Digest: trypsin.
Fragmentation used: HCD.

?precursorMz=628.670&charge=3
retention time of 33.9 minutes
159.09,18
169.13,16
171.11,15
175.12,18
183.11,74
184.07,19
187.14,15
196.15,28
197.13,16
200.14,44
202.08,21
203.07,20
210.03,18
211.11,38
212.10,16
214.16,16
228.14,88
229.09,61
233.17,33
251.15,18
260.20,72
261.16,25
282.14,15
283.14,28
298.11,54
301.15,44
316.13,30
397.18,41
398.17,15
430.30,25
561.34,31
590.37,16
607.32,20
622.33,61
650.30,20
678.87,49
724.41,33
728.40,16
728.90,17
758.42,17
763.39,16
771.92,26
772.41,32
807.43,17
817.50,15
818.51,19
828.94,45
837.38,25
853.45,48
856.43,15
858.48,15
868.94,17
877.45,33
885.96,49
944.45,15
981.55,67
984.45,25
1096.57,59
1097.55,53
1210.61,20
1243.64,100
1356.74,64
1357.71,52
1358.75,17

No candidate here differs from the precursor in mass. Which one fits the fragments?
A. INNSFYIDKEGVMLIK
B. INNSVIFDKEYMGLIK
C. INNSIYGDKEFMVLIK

Final answer: B, INNSVIFDKEYMGLIK.

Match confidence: 99%
Explained peaks: y10+ at 1243.64, b2+ at 228.14, y2+ at 260.20, y8+ at 981.55, y11+ at 1356.74, NN internal at 229.09, y10++ at 622.33, y9+ at 1096.57, NNS-H2O internal at 298.11, y15++ at 885.96, y11++ at 678.87, y7+ at 853.45, y14++ at 828.94, a2+ at 200.14, NSV internal at 301.15, b2-NH3+ at 211.11, y6+ at 724.41, y15-NH3++ at 877.45, IF-CO internal at 233.17, y5+ at 561.34, NNS internal at 316.13, NSV-H2O internal at 283.14, y13++ at 771.92, IF internal at 261.16, y4+ at 430.30, NS internal at 202.08, NS-H2O internal at 184.07, y12++ isotope at 728.90, y12++ at 728.40, GL internal at 171.11, y3++ at 187.14